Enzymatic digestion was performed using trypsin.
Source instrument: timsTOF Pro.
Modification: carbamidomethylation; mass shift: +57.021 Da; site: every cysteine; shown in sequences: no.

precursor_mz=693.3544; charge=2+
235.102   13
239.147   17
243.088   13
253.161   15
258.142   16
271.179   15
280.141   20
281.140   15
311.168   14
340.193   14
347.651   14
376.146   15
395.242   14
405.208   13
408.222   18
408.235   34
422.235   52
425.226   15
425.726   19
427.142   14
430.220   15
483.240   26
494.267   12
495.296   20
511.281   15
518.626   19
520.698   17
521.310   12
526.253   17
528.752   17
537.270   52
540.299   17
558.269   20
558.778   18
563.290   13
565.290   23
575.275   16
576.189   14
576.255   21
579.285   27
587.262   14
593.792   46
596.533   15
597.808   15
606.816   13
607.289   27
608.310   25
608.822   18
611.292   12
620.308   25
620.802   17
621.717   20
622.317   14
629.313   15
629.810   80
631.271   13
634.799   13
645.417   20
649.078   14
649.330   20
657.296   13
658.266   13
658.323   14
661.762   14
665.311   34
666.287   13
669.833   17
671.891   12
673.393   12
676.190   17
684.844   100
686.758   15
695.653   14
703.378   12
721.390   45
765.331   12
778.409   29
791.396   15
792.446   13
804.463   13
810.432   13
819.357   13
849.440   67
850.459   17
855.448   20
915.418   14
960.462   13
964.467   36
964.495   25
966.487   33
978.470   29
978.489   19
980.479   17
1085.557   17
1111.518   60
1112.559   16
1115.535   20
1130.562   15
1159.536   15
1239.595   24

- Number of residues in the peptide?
  The peptide is 12 residues long.

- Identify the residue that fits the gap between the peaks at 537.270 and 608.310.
  The spacing comes out at 71.040. That corresponds to alanine (A), residue mass 71.037.

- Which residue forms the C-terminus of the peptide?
  Lysine, symbol K.

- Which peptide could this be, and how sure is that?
  KAAHEALQDFQK (prob. 99%)

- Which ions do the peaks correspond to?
  253.16 (b3-H2O); 258.14 (y2-NH3); 271.18 (b3); 405.21 (y3-NH3); 408.24 (b4); 422.24 (y3); 425.23 (b8^2); 537.27 (b5); 558.27 (y9^2); 593.79 (y10^2); 608.31 (b6); 611.29 (b11-H2O^2); 620.31 (b11^2); 620.80 (y11-NH3^2); 629.31 (y11^2); 665.31 (y5); 684.84 (parent-NH3^2); 703.38 (b7-H2O); 721.39 (b7); 778.41 (y6); 849.44 (y7); 960.46 (y8-H2O); 964.50 (b9); 978.49 (y8); 1115.54 (y9); 1239.60 (b11)

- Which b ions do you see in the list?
  b3, b4, b5, b6, b7, b8, b9 and b11.

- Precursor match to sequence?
  The m/z should be 693.3622 in theory, so the error is -11.3 ppm.

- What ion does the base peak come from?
  The ion observed at m/z 684.844 is parent-NH3^2. It represents the whole peptide after loss of ammonia.